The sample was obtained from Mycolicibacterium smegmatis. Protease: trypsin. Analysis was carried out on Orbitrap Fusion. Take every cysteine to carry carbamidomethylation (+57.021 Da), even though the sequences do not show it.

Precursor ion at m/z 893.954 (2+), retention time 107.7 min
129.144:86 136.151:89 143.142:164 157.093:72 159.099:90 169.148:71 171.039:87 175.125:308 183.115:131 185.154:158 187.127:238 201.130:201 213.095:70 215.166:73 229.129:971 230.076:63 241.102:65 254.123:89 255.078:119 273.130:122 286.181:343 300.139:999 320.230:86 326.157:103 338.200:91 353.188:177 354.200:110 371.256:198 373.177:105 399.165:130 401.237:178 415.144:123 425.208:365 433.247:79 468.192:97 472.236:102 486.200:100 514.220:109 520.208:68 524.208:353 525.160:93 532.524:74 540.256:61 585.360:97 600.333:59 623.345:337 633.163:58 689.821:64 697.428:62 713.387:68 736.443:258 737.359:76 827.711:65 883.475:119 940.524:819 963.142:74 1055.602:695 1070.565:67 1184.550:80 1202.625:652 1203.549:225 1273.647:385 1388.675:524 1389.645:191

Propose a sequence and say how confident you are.
#1 LDAVDAFDGFLVVSYR | near certain, 99%

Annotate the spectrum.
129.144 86 n/a
136.151 89 n/a
143.142 164 n/a
157.093 72 n/a
159.099 90 n/a
169.148 71 n/a
171.039 87 n/a
175.125 308 y1
183.115 131 n/a
185.154 158 n/a
187.127 238 n/a
201.130 201 a2
213.095 70 n/a
215.166 73 n/a
229.129 971 n/a
230.076 63 n/a
241.102 65 n/a
254.123 89 n/a
255.078 119 n/a
273.130 122 n/a
286.181 343 n/a
300.139 999 n/a
320.230 86 n/a
326.157 103 n/a
338.200 91 n/a
353.188 177 n/a
354.200 110 n/a
371.256 198 n/a
373.177 105 n/a
399.165 130 n/a
401.237 178 n/a
415.144 123 n/a
425.208 365 y3
433.247 79 n/a
468.192 97 n/a
472.236 102 n/a
486.200 100 n/a
514.220 109 n/a
520.208 68 n/a
524.208 353 n/a
525.160 93 n/a
532.524 74 n/a
540.256 61 n/a
585.360 97 n/a
600.333 59 n/a
623.345 337 y5
633.163 58 n/a
689.821 64 n/a
697.428 62 n/a
713.387 68 n/a
736.443 258 y6
737.359 76 n/a
827.711 65 n/a
883.475 119 y7
940.524 819 y8
963.142 74 n/a
1055.602 695 n/a
1070.565 67 n/a
1184.550 80 n/a
1202.625 652 y10
1203.549 225 n/a
1273.647 385 y11
1388.675 524 y12
1389.645 191 n/a

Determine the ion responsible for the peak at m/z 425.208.
m/z: 425.208 | Ion: y3 | Description: the last 3 residues (SYR), charge 1+

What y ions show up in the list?
y1, y3, y5, y6, y7, y8, y10, y11 and y12.

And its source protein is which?
Protease 2 (MSMEG_5839, A0R4H9), residues 337 to 352.